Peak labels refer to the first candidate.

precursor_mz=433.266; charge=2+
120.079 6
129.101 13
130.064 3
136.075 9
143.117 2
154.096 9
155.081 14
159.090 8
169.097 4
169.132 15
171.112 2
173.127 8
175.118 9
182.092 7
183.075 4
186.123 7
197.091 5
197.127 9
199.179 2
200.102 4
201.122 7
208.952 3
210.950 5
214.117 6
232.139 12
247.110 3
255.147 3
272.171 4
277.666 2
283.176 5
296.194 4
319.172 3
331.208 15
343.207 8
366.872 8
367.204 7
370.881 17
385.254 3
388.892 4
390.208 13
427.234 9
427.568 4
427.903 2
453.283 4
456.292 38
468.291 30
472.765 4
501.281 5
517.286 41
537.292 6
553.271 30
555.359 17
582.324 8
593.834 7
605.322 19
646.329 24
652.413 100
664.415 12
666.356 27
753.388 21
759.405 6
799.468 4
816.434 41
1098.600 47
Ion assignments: y1 = 175.118 | a2 = 186.123 | b2-NH3 = 197.091 | b2 = 214.117 | y2-NH3 = 255.147 | y2 = 272.171 | a3 = 283.176 | y3 = 385.254 | y4 = 456.292 | y5 = 555.359 | y6 = 652.413
Possible peptides:
#1 VNPVALPR: 99%
Elemental formula: C39H68N12O10; From protein: Cathepsin G (CTSG, P08311); Species: Homo sapiens; Cleavage: one end was not made by the enzyme

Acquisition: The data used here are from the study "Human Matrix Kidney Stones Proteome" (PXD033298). Sample origin: Homo sapiens. Recorded for this sample: material: kidney matrix stone; clinical group: nephrolithiasis; extract: guanidine HCl/EDTA protein extract, tryptic digest. Protease used: trypsin. Instrument of acquisition: Orbitrap Fusion.